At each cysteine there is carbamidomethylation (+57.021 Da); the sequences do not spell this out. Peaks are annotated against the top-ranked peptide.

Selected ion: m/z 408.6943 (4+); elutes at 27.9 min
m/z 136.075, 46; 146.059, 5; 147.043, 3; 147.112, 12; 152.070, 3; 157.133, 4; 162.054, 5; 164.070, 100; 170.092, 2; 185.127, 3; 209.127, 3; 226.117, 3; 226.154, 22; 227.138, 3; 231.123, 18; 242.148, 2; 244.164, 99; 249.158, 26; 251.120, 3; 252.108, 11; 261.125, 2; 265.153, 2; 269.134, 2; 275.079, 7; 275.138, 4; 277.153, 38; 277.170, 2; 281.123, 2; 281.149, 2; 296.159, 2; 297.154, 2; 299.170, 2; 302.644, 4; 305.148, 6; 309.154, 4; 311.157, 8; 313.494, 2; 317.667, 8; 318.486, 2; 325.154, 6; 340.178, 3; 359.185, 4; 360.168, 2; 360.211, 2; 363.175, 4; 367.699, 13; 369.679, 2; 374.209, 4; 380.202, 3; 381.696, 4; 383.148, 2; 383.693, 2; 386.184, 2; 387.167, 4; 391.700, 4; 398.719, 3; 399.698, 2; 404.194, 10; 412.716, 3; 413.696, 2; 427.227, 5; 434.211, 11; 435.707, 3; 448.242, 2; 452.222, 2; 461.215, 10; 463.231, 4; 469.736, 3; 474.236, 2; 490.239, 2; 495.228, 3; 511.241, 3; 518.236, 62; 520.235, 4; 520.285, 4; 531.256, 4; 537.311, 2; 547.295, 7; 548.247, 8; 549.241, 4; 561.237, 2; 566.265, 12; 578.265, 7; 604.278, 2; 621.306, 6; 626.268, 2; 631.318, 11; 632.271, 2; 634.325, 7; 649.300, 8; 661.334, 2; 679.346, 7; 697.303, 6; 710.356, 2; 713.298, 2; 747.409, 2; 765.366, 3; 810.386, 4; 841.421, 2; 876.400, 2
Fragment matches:
* 164.070 = a1
* 244.164 = y2
* 518.236 = y5
* 136.075 = Imm-Y
* 277.153 = a2
* 226.154 = y2-H2O
* 147.112 = y1
* 631.318 = y6
* 252.108 = HN internal
* 404.194 = y3
* 461.215 = y4
* 275.079 = GGC internal
* 305.148 = b2
* 157.133 = IA-CO internal
* 387.167 = y3-NH3
* 511.241 = KHNM internal
* 495.228 = DKHN internal
* 380.202 = KHN internal
* 435.707 = b7(2+)
* 227.138 = y2-NH3
* 185.127 = IA internal
* 369.679 = b6-H2O(2+)
* 876.400 = y8
* 386.184 = y3-H2O
* 383.148 = HNM internal
* 452.222 = ADKH internal
Match: [+27.9949]-YIADKHNMLGGCPK 75% / YIADK[+27.9949]HNMLGGCPK 10%
Source protein: Glutathione S-transferase class-mu 26 kDa isozyme (P08515)
Precursor neutral mass: 1630.748 Da

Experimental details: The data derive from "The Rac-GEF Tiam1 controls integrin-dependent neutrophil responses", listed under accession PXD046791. This one is from Mus musculus. Sample details: material: neutrophils; treatment: fMLP; bait GST-Rac1-G15A; extract: GST-Rac1-G15A pull-down, high-pH reversed-phase fractions. Cleaved with trypsin. The mass spectrometer used was Orbitrap Fusion Lumos, with HCD as the fragmentation method.